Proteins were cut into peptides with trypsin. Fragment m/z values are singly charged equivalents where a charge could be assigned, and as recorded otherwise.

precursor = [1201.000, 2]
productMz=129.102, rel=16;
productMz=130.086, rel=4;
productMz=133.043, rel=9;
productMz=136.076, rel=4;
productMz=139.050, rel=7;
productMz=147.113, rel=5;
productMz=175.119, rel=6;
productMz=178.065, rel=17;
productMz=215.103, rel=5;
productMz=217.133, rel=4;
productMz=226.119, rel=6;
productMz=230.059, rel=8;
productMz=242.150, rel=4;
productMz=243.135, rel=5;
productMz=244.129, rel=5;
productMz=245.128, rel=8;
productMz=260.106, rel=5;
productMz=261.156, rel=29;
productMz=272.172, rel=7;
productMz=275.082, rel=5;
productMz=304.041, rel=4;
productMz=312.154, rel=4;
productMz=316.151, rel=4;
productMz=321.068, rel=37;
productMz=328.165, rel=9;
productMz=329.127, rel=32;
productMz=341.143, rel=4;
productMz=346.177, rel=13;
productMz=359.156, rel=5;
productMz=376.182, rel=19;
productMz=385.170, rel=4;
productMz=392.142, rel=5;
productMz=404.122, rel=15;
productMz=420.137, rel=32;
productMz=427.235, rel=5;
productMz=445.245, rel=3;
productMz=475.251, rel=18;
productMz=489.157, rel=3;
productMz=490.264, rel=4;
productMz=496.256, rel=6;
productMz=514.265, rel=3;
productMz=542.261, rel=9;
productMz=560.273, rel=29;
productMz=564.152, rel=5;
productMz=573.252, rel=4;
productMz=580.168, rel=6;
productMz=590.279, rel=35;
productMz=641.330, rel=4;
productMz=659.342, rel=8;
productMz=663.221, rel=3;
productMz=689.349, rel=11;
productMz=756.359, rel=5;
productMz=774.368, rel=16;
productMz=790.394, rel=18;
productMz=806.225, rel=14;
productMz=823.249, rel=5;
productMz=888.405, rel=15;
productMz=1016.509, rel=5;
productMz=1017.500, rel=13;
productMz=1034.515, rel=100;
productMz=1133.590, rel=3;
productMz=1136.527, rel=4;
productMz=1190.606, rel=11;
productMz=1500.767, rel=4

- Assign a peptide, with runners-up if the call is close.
  C[+57.0215]C[+57.0215]VC[+57.0215]NEC[+57.0215]LDGVPFTVDVDNK - 0.99

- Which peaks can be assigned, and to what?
  129.102 [y(1)-H2O] | 130.086 [y(1)-NH3] | 133.043 [a(1)] | 147.113 [y(1)] | 215.103 [VD internal] | 217.133 [PF-CO internal] | 244.129 [y(2)-NH3] | 245.128 [PF internal] | 260.106 [C[+57.0215]V internal] | 261.156 [y(2)] | 275.082 [C[+57.0215]N internal] | 316.151 [TVD internal] | 321.068 [b(2)] | 328.165 [PFT-H2O internal] | 346.177 [PFT internal] | 359.156 [y(3)-NH3] | 376.182 [y(3)] | 392.142 [a(3)] | 404.122 [C[+57.0215]NE internal] | 420.137 [b(3)] | 445.245 [VPFT internal] | 475.251 [y(4)] | 560.273 [PFTVD internal] | 564.152 [C[+57.0215]NEC[+57.0215] internal] | 573.252 [y(5)-NH3] | 580.168 [b(4)] | 590.279 [y(5)] | 659.342 [PFTVDV internal] | 689.349 [y(6)] | 790.394 [y(7)] | 806.225 [b(6)-NH3] | 823.249 [b(6)] | 1016.509 [y(9)-H2O] | 1034.515 [y(9)] | 1133.590 [y(10)] | 1190.606 [y(11)]